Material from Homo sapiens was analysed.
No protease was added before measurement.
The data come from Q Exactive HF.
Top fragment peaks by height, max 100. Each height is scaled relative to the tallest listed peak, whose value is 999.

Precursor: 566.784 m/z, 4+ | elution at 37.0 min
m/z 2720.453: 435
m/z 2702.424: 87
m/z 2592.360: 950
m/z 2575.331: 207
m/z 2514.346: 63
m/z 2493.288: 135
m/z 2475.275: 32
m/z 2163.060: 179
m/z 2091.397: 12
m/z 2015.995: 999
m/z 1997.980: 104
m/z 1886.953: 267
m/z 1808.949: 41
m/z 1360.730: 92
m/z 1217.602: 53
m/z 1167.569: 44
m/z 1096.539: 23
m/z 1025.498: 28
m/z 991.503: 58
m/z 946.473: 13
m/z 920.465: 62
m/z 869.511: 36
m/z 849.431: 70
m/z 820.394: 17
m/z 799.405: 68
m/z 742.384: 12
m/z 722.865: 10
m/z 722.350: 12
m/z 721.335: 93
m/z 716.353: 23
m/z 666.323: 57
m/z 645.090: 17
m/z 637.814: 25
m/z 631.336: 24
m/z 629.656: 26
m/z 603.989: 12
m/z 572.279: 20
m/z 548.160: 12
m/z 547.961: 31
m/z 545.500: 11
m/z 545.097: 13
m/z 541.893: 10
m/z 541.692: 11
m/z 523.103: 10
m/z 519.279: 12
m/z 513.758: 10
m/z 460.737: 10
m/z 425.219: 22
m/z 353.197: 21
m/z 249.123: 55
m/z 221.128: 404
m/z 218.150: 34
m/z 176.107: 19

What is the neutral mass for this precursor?
2263.107 Da, the result of (m/z minus 1.00728) times 4.

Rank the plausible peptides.
TFESRAQLGGPEAAKSDETAAK [99%]

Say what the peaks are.
2015.995 (y20), 221.128 (a2), 1886.953 (y19), 2163.060 (y21), 1997.980 (y20-H2O), 721.335 (y7), 849.431 (y8), 920.465 (y9), 991.503 (y10), 666.323 (y14^2), 249.123 (b2), 1217.602 (y12), 218.150 (y2), 629.656 (y19^3), 637.814 (y13^2), 425.219 (y8^2), 820.394 (b7), 519.279 (y5), 722.865 (y15^2), 460.737 (y9^2)